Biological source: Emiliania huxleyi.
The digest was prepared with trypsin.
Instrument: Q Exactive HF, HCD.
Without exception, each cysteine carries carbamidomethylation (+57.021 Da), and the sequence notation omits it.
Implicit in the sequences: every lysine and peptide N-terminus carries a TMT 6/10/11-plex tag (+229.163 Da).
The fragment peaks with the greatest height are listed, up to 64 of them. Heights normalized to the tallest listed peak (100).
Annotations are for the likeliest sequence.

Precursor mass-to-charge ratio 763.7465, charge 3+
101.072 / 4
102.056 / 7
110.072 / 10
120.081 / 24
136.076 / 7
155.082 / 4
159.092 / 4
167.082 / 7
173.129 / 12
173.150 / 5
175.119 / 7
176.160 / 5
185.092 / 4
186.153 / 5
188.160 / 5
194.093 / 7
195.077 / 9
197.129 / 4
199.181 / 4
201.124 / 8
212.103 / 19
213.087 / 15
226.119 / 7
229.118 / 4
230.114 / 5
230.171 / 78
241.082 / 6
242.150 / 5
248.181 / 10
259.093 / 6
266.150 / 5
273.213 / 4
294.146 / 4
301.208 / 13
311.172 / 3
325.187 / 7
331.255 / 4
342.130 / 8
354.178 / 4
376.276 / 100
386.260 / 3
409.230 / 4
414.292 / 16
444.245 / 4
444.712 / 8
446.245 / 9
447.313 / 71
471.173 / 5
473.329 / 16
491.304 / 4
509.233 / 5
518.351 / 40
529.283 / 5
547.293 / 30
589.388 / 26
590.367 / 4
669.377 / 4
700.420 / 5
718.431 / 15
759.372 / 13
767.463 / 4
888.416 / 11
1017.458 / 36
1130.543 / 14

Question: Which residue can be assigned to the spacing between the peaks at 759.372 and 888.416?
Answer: A difference of 129.044 is observed; it matches glutamate (E), residue mass 129.043.

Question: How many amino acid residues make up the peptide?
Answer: A total of 17 residues.

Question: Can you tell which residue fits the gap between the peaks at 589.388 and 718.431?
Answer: The step is 129.043; glutamate (E) has residue mass 129.043 and matches it.

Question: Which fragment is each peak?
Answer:
y1 +K 376.276
y2 +A 447.313
y3 +A 518.351
y4 +A 589.388
y5 +E 718.431
b2 +SE 446.245
b3 +T 547.293
b5 +PD 759.372
b6 +E 888.416
b7 +E 1017.458
b8 +L 1130.543
y5-H2O 700.420
b3-H2O 529.283
int TV-CO 173.129
int PD-CO 185.092
int TV 201.124
int QT-H2O 212.103
int PD 213.087
int VE 229.118
int QT 230.114
int EE-H2O 241.082
int IQ 242.150
int EE 259.093
int PDE 342.130
int PDEE 471.173
immonium Q 101.072
immonium E 102.056
tag ion 230.171

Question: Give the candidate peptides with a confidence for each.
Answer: SETPDEELIQTVEAAAK
Posterior probability: 99%

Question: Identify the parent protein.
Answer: Gfo/Idh/MocA-like oxidoreductase N-terminal domain-containing protein (EHUX00137_LOCUS18983, A0A7S3SDQ7), residues 338 to 354; number of other genes with the same peptide: 1.

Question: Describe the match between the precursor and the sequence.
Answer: Against the calculated m/z of 763.7457, the error is +1.0 ppm.

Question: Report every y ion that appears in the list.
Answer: y1, y2, y3, y4 and y5.

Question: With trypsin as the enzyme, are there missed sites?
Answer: Zero missed sites.